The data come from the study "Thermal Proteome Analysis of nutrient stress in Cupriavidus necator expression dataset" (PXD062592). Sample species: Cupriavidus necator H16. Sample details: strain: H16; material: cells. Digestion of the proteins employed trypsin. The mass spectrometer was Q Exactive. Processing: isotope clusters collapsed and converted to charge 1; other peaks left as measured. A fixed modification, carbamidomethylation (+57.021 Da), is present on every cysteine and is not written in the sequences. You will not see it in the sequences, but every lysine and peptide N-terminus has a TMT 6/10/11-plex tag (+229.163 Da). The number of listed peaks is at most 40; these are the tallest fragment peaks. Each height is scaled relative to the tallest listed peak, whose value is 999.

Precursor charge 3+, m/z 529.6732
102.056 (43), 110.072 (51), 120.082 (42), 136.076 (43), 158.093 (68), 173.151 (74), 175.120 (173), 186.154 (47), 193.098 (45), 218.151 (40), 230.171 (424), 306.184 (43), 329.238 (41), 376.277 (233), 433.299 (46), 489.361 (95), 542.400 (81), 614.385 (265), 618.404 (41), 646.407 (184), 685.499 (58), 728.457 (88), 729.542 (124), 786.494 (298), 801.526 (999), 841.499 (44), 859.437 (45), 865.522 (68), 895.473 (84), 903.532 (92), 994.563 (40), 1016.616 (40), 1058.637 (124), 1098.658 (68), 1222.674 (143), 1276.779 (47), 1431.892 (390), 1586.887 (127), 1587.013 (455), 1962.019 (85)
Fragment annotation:
- y(1), 376.277
- y(2), 489.361
- y(3), 618.404
- y(5), 786.494
- b(1), 329.238
- b(3), 801.526
- b(6), 1098.658
- precursor, 1587.013
- immonium E, 102.056
- whole tag, 230.171
Proposed sequence: VKDPAELK, very high
Modifications: only the fixed ones; Elemental formula: C64[13C]12H130N13[15N]3O19; Calculated mass: 1586.0012 Da; Matched intensity: 49%; Bond coverage: 5 of 7; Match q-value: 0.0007; Source protein: Glyceraldehyde-3-phosphate dehydrogenase (gapA, Q0K700); Residues: 78-85; Protein's organism: Cupriavidus necator; Observed mass: 1585.998 Da; Cleavage: one end was not made by the enzyme; Residues the ladder does not order: K2-D3, P4-A5